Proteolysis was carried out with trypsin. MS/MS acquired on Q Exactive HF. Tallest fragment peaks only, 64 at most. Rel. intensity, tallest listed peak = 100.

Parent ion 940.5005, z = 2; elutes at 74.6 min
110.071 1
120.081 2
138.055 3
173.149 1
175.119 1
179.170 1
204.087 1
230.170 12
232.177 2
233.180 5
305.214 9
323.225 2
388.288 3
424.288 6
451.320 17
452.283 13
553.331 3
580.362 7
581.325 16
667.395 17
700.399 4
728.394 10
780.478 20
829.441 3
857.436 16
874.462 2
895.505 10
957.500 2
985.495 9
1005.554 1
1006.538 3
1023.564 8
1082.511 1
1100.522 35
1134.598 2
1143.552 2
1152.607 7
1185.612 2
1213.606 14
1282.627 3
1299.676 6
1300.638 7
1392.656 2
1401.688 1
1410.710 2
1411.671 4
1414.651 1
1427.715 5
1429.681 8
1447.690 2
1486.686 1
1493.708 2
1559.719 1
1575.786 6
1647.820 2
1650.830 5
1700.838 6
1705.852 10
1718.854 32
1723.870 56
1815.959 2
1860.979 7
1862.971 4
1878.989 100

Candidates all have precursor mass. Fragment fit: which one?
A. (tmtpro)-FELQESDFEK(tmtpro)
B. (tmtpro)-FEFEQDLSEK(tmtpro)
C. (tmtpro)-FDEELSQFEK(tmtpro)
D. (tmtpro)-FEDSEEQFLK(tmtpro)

B, (tmtpro)-FEFEQDLSEK(tmtpro). Counting the matched b and y ions gives 7 for A, 17 for B, 5 for C and 5 for D.

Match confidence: near certain, 99%
Fragment annotation:
ion	m/z
y1	451.32
y2	580.36
y3	667.40
y4	780.48
y5	895.51
y6	1023.56
y7	1152.61
y8	1299.68
b1	452.28
b2	581.33
b3	728.39
b4	857.44
b5	985.50
b6	1100.52
b7	1213.61
b8	1300.64
b9	1429.68
y6-H2O	1005.55
y6-NH3	1006.54
y7-H2O	1134.60
y9-H2O	1410.71
b6-H2O	1082.51
b8-H2O	1282.63
b9-H2O	1411.67
a1	424.29
a2	553.33
a3	700.40
a4	829.44
a5	957.50
a7	1185.61
a9	1401.69
immonium F	120.08
cleaved tag	305.21